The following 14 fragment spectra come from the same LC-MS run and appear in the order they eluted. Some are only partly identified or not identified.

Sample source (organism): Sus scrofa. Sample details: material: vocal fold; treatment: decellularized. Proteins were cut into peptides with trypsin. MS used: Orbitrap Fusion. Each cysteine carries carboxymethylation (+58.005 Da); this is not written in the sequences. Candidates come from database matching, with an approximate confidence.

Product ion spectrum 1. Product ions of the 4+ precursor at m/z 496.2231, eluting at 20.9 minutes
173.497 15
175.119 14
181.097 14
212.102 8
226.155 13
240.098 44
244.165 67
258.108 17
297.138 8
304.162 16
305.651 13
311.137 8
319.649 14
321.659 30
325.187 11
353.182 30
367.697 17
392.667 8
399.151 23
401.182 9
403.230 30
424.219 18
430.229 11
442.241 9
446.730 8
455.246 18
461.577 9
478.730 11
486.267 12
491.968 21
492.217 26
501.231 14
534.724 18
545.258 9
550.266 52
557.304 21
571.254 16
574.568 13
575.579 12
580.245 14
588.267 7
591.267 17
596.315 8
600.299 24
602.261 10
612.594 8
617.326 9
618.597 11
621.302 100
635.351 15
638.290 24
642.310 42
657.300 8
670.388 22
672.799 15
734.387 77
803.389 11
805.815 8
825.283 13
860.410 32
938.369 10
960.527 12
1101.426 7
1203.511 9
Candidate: KEDAGHYLCGAHPDGEPK (prob. 99%)
Modified residues: only the fixed ones
Backbone bonds with an ion: 12 of 17
Observed mass: 1980.863 Da
Peaks accounted for:
173.497 15 unknown
175.119 14 unknown
181.097 14 unknown
212.102 8 unknown
226.155 13 y2-H2O
240.098 44 unknown
244.165 67 y2
258.108 17 unknown
297.138 8 unknown
304.162 16 unknown
305.651 13 unknown
311.137 8 b6-NH3^2+
319.649 14 b6^2+
321.659 30 y6^2+
325.187 11 unknown
353.182 30 unknown
367.697 17 unknown
392.667 8 b7-NH3^2+
399.151 23 internal PDGE
401.182 9 b7^2+
403.230 30 unknown
424.219 18 unknown
430.229 11 y4
442.241 9 unknown
446.730 8 unknown
455.246 18 unknown
461.577 9 unknown
478.730 11 unknown
486.267 12 unknown
491.968 21 precursor-NH3^4+
492.217 26 precursor-NH3^4+ iso1
501.231 14 b5
534.724 18 y10^2+
545.258 9 y5
550.266 52 unknown
557.304 21 unknown
571.254 16 unknown
574.568 13 unknown
575.579 12 y16^3+
580.245 14 b16^3+
588.267 7 unknown
591.267 17 y11^2+
596.315 8 unknown
600.299 24 unknown
602.261 10 b11^2+
612.594 8 b17^3+
617.326 9 unknown
618.597 11 y17^3+
621.302 100 unknown
635.351 15 unknown
638.290 24 b6
642.310 42 y6
657.300 8 unknown
670.388 22 unknown
672.799 15 y12^2+
734.387 77 unknown
803.389 11 unknown
805.815 8 unknown
825.283 13 unknown
860.410 32 unknown
938.369 10 unknown
960.527 12 unknown
1101.426 7 unknown
1203.511 9 b11

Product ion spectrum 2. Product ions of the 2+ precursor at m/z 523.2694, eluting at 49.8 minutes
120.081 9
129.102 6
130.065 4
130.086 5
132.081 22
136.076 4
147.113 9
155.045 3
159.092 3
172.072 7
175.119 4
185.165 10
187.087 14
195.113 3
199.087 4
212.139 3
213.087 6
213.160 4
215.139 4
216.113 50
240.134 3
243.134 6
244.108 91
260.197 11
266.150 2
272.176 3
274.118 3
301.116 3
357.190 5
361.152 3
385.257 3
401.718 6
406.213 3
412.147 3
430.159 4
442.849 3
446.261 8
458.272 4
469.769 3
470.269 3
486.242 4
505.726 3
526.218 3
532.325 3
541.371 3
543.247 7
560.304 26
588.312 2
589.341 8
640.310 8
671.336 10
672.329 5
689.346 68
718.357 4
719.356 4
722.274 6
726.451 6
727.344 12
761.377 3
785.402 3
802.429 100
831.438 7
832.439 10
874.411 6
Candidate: GWIENGEIK (prob. 99%)
Modified residues: none
Backbone bonds with an ion: 6 of 8
Observed mass: 1044.524 Da
Peaks accounted for:
120.081 9 unknown
129.102 6 y1-H2O
130.065 4 unknown
130.086 5 y1-NH3
132.081 22 unknown
136.076 4 unknown
147.113 9 y1
155.045 3 unknown
159.092 3 immonium W
172.072 7 internal NG
175.119 4 unknown
185.165 10 unknown
187.087 14 unknown
195.113 3 unknown
199.087 4 unknown
212.139 3 unknown
213.087 6 unknown
213.160 4 unknown
215.139 4 internal IE-CO
216.113 50 a2
240.134 3 unknown
243.134 6 internal IE
244.108 91 b2
260.197 11 y2
266.150 2 unknown
272.176 3 unknown
274.118 3 unknown
301.116 3 internal ENG
357.190 5 b3
361.152 3 unknown
385.257 3 unknown
401.718 6 y7^2+
406.213 3 unknown
412.147 3 unknown
430.159 4 internal ENGE
442.849 3 unknown
446.261 8 y4
458.272 4 unknown
469.769 3 unknown
470.269 3 unknown
486.242 4 unknown
505.726 3 unknown
526.218 3 unknown
532.325 3 unknown
541.371 3 unknown
543.247 7 unknown
560.304 26 y5
588.312 2 unknown
589.341 8 unknown
640.310 8 unknown
671.336 10 y6-H2O
672.329 5 unknown
689.346 68 y6
718.357 4 unknown
719.356 4 unknown
722.274 6 unknown
726.451 6 unknown
727.344 12 unknown
761.377 3 unknown
785.402 3 y7-NH3
802.429 100 y7
831.438 7 unknown
832.439 10 unknown
874.411 6 unknown

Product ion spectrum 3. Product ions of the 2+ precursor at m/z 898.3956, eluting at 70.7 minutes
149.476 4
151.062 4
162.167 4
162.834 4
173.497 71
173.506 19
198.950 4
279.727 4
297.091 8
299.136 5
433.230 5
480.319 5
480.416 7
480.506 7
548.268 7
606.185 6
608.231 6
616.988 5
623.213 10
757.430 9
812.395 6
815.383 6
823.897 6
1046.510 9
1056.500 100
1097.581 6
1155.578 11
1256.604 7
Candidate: CYTNTVPFTYDGQTK (prob. 90%)
Modified residues: only the fixed ones
Backbone bonds with an ion: 5 of 14
Observed mass: 1794.777 Da
Peaks accounted for:
149.476 4 unknown
151.062 4 unknown
162.167 4 unknown
162.834 4 unknown
173.497 71 unknown
173.506 19 unknown
198.950 4 unknown
279.727 4 unknown
297.091 8 a2
299.136 5 unknown
433.230 5 unknown
480.319 5 unknown
480.416 7 unknown
480.506 7 unknown
548.268 7 y5
606.185 6 unknown
608.231 6 unknown
616.988 5 unknown
623.213 10 b5-H2O
757.430 9 unknown
812.395 6 y7
815.383 6 unknown
823.897 6 unknown
1046.510 9 unknown
1056.500 100 y9
1097.581 6 unknown
1155.578 11 y10
1256.604 7 y11

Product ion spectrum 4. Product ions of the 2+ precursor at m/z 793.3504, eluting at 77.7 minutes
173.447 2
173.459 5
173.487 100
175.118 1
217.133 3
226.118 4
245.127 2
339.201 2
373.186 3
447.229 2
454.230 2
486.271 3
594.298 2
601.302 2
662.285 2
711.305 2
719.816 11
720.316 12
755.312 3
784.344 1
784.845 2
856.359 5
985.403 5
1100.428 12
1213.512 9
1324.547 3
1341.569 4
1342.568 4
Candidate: FPQLDETCFANSR (prob. 99%)
Modified residues: only the fixed ones
Backbone bonds with an ion: 11 of 12
Observed mass: 1584.686 Da
Peaks accounted for:
173.447 2 unknown
173.459 5 unknown
173.487 100 unknown
175.118 1 y1
217.133 3 a2
226.118 4 unknown
245.127 2 b2
339.201 2 internal PQL
373.186 3 b3
447.229 2 y4
454.230 2 internal PQLD
486.271 3 b4
594.298 2 y5
601.302 2 b5
662.285 2 y11-H2O^2+
711.305 2 y12-NH3^2+
719.816 11 y12^2+
720.316 12 y12^2+ iso1
755.312 3 y6
784.344 1 precursor-H2O^2+
784.845 2 precursor-H2O^2+ iso1
856.359 5 y7
985.403 5 y8
1100.428 12 y9
1213.512 9 y10
1324.547 3 b11
1341.569 4 y11
1342.568 4 y11 iso1

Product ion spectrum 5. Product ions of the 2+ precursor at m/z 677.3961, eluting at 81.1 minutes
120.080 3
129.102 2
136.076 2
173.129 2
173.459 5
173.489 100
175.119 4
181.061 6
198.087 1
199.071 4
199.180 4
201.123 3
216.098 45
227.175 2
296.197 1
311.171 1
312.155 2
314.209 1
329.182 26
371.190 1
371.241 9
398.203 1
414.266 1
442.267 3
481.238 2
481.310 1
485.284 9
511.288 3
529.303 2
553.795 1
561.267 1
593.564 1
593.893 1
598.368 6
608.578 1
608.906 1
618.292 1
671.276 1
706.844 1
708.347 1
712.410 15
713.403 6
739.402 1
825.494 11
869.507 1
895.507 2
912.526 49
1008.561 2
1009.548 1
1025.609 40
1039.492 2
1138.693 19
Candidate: SQIISLNLNPVR (prob. 99%)
Modified residues: none
Backbone bonds with an ion: 9 of 11
Observed mass: 1352.778 Da
Peaks accounted for:
120.080 3 unknown
129.102 2 unknown
136.076 2 unknown
173.129 2 internal IS-CO
173.459 5 unknown
173.489 100 unknown
175.119 4 y1
181.061 6 unknown
198.087 1 b2-H2O
199.071 4 b2-NH3
199.180 4 internal II-CO
201.123 3 internal IS
216.098 45 b2
227.175 2 internal II
296.197 1 internal IIS-H2O
311.171 1 b3-H2O
312.155 2 b3-NH3
314.209 1 internal IIS
329.182 26 b3
371.190 1 unknown
371.241 9 y3
398.203 1 unknown
414.266 1 unknown
442.267 3 b4
481.238 2 unknown
481.310 1 unknown
485.284 9 y4
511.288 3 b5-H2O
529.303 2 b5
553.795 1 unknown
561.267 1 unknown
593.564 1 unknown
593.893 1 unknown
598.368 6 y5
608.578 1 unknown
608.906 1 unknown
618.292 1 unknown
671.276 1 unknown
706.844 1 unknown
708.347 1 unknown
712.410 15 y6
713.403 6 unknown
739.402 1 b7-NH3
825.494 11 y7
869.507 1 b8
895.507 2 y8-NH3
912.526 49 y8
1008.561 2 unknown
1009.548 1 unknown
1025.609 40 y9
1039.492 2 unknown
1138.693 19 y10

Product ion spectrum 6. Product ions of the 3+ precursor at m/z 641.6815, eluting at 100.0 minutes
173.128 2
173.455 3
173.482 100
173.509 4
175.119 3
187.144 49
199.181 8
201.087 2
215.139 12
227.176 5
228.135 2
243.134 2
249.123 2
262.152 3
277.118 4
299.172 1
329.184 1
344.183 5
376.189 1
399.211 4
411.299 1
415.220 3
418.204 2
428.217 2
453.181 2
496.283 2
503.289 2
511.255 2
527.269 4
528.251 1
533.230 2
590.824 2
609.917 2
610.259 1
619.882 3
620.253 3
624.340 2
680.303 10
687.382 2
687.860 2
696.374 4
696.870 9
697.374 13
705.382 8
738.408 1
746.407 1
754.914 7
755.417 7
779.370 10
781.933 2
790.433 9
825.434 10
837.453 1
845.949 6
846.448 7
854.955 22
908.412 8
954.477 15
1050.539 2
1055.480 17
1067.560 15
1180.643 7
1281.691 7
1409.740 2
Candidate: TLEAVQTLLEQGLQHSR (prob. 99%)
Modified residues: none
Backbone bonds with an ion: 14 of 16
Observed mass: 1922.023 Da
Peaks accounted for:
173.128 2 unknown
173.455 3 unknown
173.482 100 unknown
173.509 4 unknown
175.119 3 y1
187.144 49 a2
199.181 8 internal LL-CO
201.087 2 internal EA
215.139 12 b2
227.176 5 internal LL
228.135 2 internal VQ
243.134 2 internal LE
249.123 2 unknown
262.152 3 y2
277.118 4 unknown
299.172 1 internal AVQ
329.184 1 internal VQT
344.183 5 b3
376.189 1 unknown
399.211 4 y3
411.299 1 unknown
415.220 3 b4
418.204 2 unknown
428.217 2 internal EAVQ
453.181 2 unknown
496.283 2 b5-H2O
503.289 2 unknown
511.255 2 unknown
527.269 4 y4
528.251 1 unknown
533.230 2 unknown
590.824 2 y10^2+
609.917 2 unknown
610.259 1 unknown
619.882 3 unknown
620.253 3 unknown
624.340 2 b6-H2O
680.303 10 unknown
687.382 2 unknown
687.860 2 unknown
696.374 4 y12-H2O^2+
696.870 9 y12-NH3^2+
697.374 13 y6
705.382 8 y12^2+
738.408 1 unknown
746.407 1 y13-NH3^2+
754.914 7 y13^2+
755.417 7 y13^2+ iso1
779.370 10 unknown
781.933 2 unknown
790.433 9 y14^2+
825.434 10 y7
837.453 1 unknown
845.949 6 y15-H2O^2+
846.448 7 y15-NH3^2+
854.955 22 y15^2+
908.412 8 unknown
954.477 15 y8
1050.539 2 y9-NH3
1055.480 17 unknown
1067.560 15 y9
1180.643 7 y10
1281.691 7 y11
1409.740 2 y12

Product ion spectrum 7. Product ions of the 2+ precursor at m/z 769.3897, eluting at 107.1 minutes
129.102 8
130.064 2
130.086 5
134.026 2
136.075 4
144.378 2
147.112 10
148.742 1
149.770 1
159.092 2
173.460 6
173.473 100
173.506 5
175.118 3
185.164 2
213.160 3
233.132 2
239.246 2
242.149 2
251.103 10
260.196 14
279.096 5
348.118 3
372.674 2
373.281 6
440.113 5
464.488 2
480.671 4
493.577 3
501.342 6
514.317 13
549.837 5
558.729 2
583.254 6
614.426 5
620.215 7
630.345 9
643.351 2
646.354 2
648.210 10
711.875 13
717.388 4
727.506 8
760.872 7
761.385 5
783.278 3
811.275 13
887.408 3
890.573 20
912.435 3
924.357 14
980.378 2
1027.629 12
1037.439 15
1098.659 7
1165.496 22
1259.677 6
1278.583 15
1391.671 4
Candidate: DYCAHYLIQLLK (prob. 99%)
Modified residues: only the fixed ones
Backbone bonds with an ion: 11 of 11
Observed mass: 1536.765 Da
Peaks accounted for:
129.102 8 y1-H2O
130.064 2 unknown
130.086 5 y1-NH3
134.026 2 unknown
136.075 4 immonium Y
144.378 2 unknown
147.112 10 y1
148.742 1 unknown
149.770 1 unknown
159.092 2 unknown
173.460 6 unknown
173.473 100 unknown
173.506 5 unknown
175.118 3 unknown
185.164 2 unknown
213.160 3 unknown
233.132 2 unknown
239.246 2 unknown
242.149 2 internal IQ
251.103 10 a2
260.196 14 y2
279.096 5 b2
348.118 3 unknown
372.674 2 unknown
373.281 6 y3
440.113 5 b3
464.488 2 unknown
480.671 4 unknown
493.577 3 unknown
501.342 6 y4
514.317 13 y8^2+
549.837 5 y9^2+
558.729 2 unknown
583.254 6 b9^2+
614.426 5 y5
620.215 7 a5
630.345 9 y10^2+
643.351 2 unknown
646.354 2 unknown
648.210 10 b5
711.875 13 y11^2+
717.388 4 unknown
727.506 8 y6
760.872 7 precursor-NH3^2+
761.385 5 unknown
783.278 3 a6
811.275 13 b6
887.408 3 unknown
890.573 20 y7
912.435 3 unknown
924.357 14 b7
980.378 2 unknown
1027.629 12 y8
1037.439 15 b8
1098.659 7 y9
1165.496 22 b9
1259.677 6 y10
1278.583 15 b10
1391.671 4 b11

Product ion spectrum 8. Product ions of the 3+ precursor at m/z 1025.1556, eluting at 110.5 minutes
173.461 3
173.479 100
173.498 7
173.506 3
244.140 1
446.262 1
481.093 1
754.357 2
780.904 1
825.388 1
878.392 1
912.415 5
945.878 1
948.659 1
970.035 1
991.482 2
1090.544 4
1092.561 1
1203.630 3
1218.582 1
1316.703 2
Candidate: KYPTDGSEIVLLTDGEDNTISACFAEVK (prob. 90%)
Modified residues: only the fixed ones
Backbone bonds with an ion: 8 of 27
Observed mass: 3072.445 Da
Peaks accounted for:
173.461 3 unknown
173.479 100 unknown
173.498 7 unknown
173.506 3 unknown
244.140 1 unknown
446.262 1 y4
481.093 1 unknown
754.357 2 unknown
780.904 1 unknown
825.388 1 y7
878.392 1 b8
912.415 5 y8
945.878 1 unknown
948.659 1 unknown
970.035 1 unknown
991.482 2 b9
1090.544 4 b10
1092.561 1 unknown
1203.630 3 b11
1218.582 1 unknown
1316.703 2 b12

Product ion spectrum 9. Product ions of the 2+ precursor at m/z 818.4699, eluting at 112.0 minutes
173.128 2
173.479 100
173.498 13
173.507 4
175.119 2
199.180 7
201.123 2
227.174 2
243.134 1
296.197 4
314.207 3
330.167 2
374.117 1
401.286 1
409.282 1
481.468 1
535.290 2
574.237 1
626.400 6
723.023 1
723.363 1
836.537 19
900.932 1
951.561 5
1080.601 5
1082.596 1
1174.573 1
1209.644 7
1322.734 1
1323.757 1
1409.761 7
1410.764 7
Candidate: IISIEEDPLPQLLR (prob. 99%)
Modified residues: none
Backbone bonds with an ion: 9 of 13
Observed mass: 1634.925 Da
Peaks accounted for:
173.128 2 unknown
173.479 100 unknown
173.498 13 unknown
173.507 4 unknown
175.119 2 y1
199.180 7 a2
201.123 2 unknown
227.174 2 b2
243.134 1 unknown
296.197 4 b3-H2O
314.207 3 b3
330.167 2 internal SIE
374.117 1 internal EED
401.286 1 y3
409.282 1 b4-H2O
481.468 1 unknown
535.290 2 unknown
574.237 1 unknown
626.400 6 y5
723.023 1 unknown
723.363 1 unknown
836.537 19 y7
900.932 1 unknown
951.561 5 y8
1080.601 5 y9
1082.596 1 unknown
1174.573 1 unknown
1209.644 7 y10
1322.734 1 y11
1323.757 1 unknown
1409.761 7 y12
1410.764 7 y12 iso1

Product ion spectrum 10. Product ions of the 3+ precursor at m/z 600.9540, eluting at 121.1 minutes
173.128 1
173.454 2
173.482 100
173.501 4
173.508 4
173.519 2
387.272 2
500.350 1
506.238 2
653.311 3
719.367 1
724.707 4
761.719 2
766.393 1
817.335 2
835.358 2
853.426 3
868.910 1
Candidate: DPYTEQTISLFEAMR (prob. 90%)
Modified residues: none
Backbone bonds with an ion: 5 of 14
Observed mass: 1799.840 Da
Peaks accounted for:
173.128 1 unknown
173.454 2 unknown
173.482 100 unknown
173.501 4 unknown
173.508 4 unknown
173.519 2 unknown
387.272 2 unknown
500.350 1 unknown
506.238 2 y4
653.311 3 y5
719.367 1 unknown
724.707 4 unknown
761.719 2 unknown
766.393 1 y6
817.335 2 b7-H2O
835.358 2 b7
853.426 3 y7
868.910 1 unknown

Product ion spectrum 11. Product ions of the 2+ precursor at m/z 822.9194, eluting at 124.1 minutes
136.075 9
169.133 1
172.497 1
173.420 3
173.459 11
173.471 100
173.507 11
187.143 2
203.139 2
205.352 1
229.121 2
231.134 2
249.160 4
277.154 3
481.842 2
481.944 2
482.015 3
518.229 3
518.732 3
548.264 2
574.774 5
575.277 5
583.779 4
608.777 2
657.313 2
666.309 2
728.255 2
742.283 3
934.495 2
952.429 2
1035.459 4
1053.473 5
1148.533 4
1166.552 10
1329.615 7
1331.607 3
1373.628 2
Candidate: ALGSDHCPITLYLAL (prob. 90%)
Modified residues: only the fixed ones
Backbone bonds with an ion: 6 of 14
Observed mass: 1643.824 Da
Peaks accounted for:
136.075 9 immonium Y
169.133 1 unknown
172.497 1 unknown
173.420 3 unknown
173.459 11 unknown
173.471 100 unknown
173.507 11 unknown
187.143 2 unknown
203.139 2 y2
205.352 1 unknown
229.121 2 unknown
231.134 2 unknown
249.160 4 unknown
277.154 3 unknown
481.842 2 unknown
481.944 2 unknown
482.015 3 unknown
518.229 3 b10-H2O^2+
518.732 3 b10-H2O^2+ iso1
548.264 2 unknown
574.774 5 b11-H2O^2+
575.277 5 b11-H2O^2+ iso1
583.779 4 b11^2+
608.777 2 unknown
657.313 2 unknown
666.309 2 unknown
728.255 2 unknown
742.283 3 b7
934.495 2 unknown
952.429 2 b9
1035.459 4 b10-H2O
1053.473 5 b10
1148.533 4 b11-H2O
1166.552 10 b11
1329.615 7 b12
1331.607 3 unknown
1373.628 2 unknown

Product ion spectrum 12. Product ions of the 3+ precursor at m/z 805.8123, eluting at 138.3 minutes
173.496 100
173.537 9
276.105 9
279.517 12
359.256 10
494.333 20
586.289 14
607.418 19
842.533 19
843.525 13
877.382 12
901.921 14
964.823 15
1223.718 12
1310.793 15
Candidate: APVIIIPQSSVSPNAVIADLGLIK (prob. 60%)
Observed mass: 2414.415 Da
Peaks accounted for:
173.496 100 unknown
173.537 9 unknown
276.105 9 unknown
279.517 12 unknown
359.256 10 unknown
494.333 20 b5
586.289 14 unknown
607.418 19 b6
842.533 19 y8
843.525 13 unknown
877.382 12 unknown
901.921 14 unknown
964.823 15 unknown
1223.718 12 unknown
1310.793 15 unknown

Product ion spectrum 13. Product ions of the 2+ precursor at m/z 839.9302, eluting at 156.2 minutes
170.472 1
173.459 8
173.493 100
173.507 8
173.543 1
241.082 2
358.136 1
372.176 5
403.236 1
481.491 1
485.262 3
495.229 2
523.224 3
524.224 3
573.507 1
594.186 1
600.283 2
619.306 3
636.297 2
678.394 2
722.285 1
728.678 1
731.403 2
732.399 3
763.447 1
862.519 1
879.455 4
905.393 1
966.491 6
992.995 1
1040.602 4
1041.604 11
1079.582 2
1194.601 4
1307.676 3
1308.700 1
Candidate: (+42.01)-SEILDLSFLSEVER (prob. 99%)
Modified residues: acetylation on the N-terminus
Backbone bonds with an ion: 8 of 13
Observed mass: 1677.846 Da
Peaks accounted for:
170.472 1 unknown
173.459 8 unknown
173.493 100 unknown
173.507 8 unknown
173.543 1 unknown
241.082 2 b2-H2O
358.136 1 unknown
372.176 5 b3
403.236 1 y3
481.491 1 unknown
485.262 3 b4
495.229 2 unknown
523.224 3 unknown
524.224 3 unknown
573.507 1 unknown
594.186 1 unknown
600.283 2 b5
619.306 3 y5
636.297 2 unknown
678.394 2 unknown
722.285 1 unknown
728.678 1 unknown
731.403 2 unknown
732.399 3 y6
763.447 1 unknown
862.519 1 unknown
879.455 4 y7
905.393 1 unknown
966.491 6 y8
992.995 1 unknown
1040.602 4 unknown
1041.604 11 unknown
1079.582 2 y9
1194.601 4 y10
1307.676 3 y11
1308.700 1 unknown

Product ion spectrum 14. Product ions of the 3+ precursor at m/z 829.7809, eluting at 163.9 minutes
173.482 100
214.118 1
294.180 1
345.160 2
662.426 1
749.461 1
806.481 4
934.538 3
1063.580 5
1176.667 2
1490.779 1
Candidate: VNMIAALANVDQALEQGSALALFK (prob. 90%)
Modified residues: none
Backbone bonds with an ion: 10 of 23
Observed mass: 2486.321 Da
Peaks accounted for:
173.482 100 unknown
214.118 1 b2
294.180 1 y2
345.160 2 b3
662.426 1 y6
749.461 1 y7
806.481 4 y8
934.538 3 y9
1063.580 5 y10
1176.667 2 y11
1490.779 1 y14